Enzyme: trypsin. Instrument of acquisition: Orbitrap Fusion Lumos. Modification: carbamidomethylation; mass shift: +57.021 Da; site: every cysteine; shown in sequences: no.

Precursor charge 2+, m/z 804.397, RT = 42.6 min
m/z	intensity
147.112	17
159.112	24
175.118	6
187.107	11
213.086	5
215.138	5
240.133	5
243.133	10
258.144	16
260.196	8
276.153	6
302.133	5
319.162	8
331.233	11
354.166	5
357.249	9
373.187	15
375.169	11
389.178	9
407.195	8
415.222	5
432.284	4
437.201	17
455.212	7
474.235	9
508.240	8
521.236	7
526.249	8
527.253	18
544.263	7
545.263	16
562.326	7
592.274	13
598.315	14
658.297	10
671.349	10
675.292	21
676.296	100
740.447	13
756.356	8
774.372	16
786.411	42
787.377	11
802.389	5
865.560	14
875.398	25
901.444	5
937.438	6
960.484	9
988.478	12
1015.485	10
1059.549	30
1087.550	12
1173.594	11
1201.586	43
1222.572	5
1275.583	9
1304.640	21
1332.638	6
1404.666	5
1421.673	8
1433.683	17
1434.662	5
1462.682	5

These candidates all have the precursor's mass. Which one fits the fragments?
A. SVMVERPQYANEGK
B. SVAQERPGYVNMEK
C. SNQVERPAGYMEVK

B fits best. Matched b and y ions by option: 4 for A, 14 for B and 1 for C.

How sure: secure
Matched peaks:
147.112  y1
276.153  y2
407.195  y3
521.236  y4
937.438  y8
1222.572  y10
1421.673  y12
187.107  b2
258.144  b3
671.349  b6
988.478  b9
1087.550  b10
1201.586  b11
1332.638  b12
389.178  y3-H2O
1404.666  y12-NH3
240.133  b3-H2O
658.297  b12-NH3++
159.112  a2
960.484  a9
1059.549  a10
1173.594  a11
1304.640  a12